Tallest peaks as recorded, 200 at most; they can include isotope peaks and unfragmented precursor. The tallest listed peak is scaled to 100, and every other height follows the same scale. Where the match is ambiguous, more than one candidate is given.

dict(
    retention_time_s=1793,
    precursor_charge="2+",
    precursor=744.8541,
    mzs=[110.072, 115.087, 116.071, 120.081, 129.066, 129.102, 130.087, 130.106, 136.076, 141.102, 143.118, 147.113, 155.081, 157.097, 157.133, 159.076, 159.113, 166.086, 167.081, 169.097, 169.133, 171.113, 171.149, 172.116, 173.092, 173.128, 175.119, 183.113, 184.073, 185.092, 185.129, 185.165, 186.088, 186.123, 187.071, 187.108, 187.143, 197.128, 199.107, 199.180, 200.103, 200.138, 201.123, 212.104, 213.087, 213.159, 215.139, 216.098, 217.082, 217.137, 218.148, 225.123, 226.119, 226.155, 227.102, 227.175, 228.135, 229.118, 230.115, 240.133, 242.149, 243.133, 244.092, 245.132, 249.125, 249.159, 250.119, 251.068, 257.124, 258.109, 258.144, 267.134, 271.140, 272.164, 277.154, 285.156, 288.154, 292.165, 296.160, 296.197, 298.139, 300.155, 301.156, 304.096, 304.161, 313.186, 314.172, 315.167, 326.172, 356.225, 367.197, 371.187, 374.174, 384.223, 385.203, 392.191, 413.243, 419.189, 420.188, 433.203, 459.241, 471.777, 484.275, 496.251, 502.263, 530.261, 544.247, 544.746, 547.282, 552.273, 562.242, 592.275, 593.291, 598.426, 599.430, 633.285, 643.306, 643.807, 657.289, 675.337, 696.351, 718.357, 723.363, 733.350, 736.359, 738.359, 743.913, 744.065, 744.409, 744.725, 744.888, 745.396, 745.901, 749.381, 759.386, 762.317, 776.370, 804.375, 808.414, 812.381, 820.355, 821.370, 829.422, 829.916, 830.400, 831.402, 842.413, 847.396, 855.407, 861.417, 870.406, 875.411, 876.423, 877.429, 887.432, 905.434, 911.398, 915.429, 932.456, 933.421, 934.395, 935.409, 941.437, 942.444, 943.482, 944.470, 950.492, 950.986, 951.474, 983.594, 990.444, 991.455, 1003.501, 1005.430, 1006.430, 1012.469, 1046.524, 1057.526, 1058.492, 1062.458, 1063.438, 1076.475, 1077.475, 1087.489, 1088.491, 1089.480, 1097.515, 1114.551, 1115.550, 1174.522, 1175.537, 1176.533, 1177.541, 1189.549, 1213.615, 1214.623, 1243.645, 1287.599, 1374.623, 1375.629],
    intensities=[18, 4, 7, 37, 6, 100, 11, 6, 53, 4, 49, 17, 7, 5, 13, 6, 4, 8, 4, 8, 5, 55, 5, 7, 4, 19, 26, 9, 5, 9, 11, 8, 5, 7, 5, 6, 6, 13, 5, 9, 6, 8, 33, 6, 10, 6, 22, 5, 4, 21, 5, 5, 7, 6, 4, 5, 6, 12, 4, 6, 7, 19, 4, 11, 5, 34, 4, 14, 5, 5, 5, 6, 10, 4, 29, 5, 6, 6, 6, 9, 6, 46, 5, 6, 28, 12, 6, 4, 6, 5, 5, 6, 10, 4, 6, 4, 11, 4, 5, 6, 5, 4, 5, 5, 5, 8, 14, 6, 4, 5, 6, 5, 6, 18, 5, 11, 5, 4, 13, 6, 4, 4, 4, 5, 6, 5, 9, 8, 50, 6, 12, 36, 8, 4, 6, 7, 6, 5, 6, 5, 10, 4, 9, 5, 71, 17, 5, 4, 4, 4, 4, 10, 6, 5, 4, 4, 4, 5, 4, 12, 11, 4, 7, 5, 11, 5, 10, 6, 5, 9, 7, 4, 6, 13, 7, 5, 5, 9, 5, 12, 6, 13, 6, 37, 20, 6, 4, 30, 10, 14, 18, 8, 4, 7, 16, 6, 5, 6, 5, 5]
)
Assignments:
171.113  b2
136.076  immonium Y
143.118  a2
300.155  b3
120.081  immonium F
657.289  y5
1076.475  y9
1005.430  y8
934.395  y7
943.482  b9-NH3
413.243  b4
820.355  y6
1057.526  b10-H2O
166.086  y1
172.116  b2 13C
941.437  y8-CH4SO
1189.549  y10
1006.430  y8 13C
296.160  int. ELA-H2O
593.291  y5-CH4SO
1077.475  y9 13C
314.172  int. ELA
267.134  y2
1012.469  y9-CH4SO
257.124  int. AAN
942.444  y8-CH4SO 13C
249.125  y2-H2O
301.156  b3 13C
484.275  b5
420.188  int. AANY
272.164  a3
Best candidate: AVELAANYKDM[+15.9949]TF
Assignment confidence: 99%
Elemental formula: C66H101N15O22S; Calculated mass: 1487.6966 Da; Intensity explained: 21%; Measured neutral mass: 1487.694 Da; Termini: one end was not made by the enzyme; Residues whose order the peaks leave open: A1-V2, K9-M11

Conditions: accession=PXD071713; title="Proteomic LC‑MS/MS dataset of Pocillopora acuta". The sample was prepared from Pocillopora acuta. Protein digestion was performed with trypsin. How were the spectra acquired? On Q Exactive HF, using HCD.